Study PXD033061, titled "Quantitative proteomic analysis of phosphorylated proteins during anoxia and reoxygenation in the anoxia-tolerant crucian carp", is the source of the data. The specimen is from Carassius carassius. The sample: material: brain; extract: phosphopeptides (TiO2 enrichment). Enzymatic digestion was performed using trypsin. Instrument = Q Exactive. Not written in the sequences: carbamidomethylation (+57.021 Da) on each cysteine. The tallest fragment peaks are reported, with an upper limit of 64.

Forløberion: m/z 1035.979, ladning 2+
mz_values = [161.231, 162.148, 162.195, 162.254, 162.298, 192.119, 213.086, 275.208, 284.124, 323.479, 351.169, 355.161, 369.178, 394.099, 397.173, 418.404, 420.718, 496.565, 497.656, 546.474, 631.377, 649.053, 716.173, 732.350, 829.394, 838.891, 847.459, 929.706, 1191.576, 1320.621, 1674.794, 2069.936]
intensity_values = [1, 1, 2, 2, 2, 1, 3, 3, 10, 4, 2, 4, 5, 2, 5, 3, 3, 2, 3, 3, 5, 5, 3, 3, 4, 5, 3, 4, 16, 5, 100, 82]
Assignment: [Gln->pyro-Glu]-QADVPDAAESQETDQIDKK (90%)
Matched intensity: 55%; Order not shown by the fragments: Q1-V4, P5-A8, S10-E12, T13-D14, Q15-D17
Annotation:
y2	275.21
y5	631.38
y7	847.46
y10	1191.58
y11	1320.62
y15	1674.79
b4	397.17
y15-NH3 2+	829.39
a4	369.18
internal PD	213.09
internal PDA	284.12
internal PDAA	355.16